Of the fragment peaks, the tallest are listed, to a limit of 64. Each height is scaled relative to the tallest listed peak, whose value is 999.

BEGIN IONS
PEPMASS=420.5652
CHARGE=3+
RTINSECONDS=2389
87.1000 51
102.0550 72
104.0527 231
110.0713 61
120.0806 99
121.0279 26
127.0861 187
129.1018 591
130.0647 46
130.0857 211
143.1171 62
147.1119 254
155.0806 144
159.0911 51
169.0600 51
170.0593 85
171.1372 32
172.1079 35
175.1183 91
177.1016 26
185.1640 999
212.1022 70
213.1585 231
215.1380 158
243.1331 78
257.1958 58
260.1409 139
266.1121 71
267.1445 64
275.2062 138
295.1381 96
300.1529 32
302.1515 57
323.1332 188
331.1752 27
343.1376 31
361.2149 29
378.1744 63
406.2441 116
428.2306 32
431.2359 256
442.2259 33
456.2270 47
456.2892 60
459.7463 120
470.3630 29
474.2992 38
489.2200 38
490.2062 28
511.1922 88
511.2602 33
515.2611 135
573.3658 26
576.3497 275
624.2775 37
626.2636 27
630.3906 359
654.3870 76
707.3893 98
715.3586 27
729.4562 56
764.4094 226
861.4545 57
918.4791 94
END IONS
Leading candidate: VLEGPGMGLMKK
Estimated confidence: confident
Competing matches: none found
Modifications: none
Molecular formula: C55H98N14O15S2
Theoretical neutral mass: 1258.6778 Da
Bonds covered: 9 of 11
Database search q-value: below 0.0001
From protein: ATP-citrate lyase, beta subunit (aclB, A0A0K2G827)
Location: 4-15
Organism: Nitrospira moscoviensis
Peak labels:
185.1640 → a2
129.1018 → y1-H2O
576.3497 → y5
431.2359 → y8^2
147.1119 → y1
104.0527 → immonium M
213.1585 → b2
764.4094 → y7
130.0857 → y1-NH3
127.0861 → internal-GP-CO
215.1380 → internal-LE-CO
155.0806 → internal-GP
260.1409 → internal-MK
275.2062 → y2
515.2611 → y10-H2O^2
459.7463 → y9^2
406.2441 → y3
707.3893 → y6
918.4791 → y9
243.1331 → internal-LE
102.0550 → immonium E
212.1022 → internal-GPG
257.1958 → y2-H2O
302.1515 → internal-MGL
861.4545 → y8
456.2270 → internal-PGMGL
300.1529 → internal-LEG

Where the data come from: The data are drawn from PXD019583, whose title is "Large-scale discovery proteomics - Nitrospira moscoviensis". Derived from Nitrospira moscoviensis. The sample: run type: fraction series; strain: M-1; genome: NZ_CP011801.1; material: cells; medium: NOB mineral salts medium with nitrite; setting: membrane bioreactor, steady state; extract: soluble protein fraction, high pH reversed-phase fractionated; fraction: high pH fraction 6. Digest: trypsin. The data come from Q Exactive.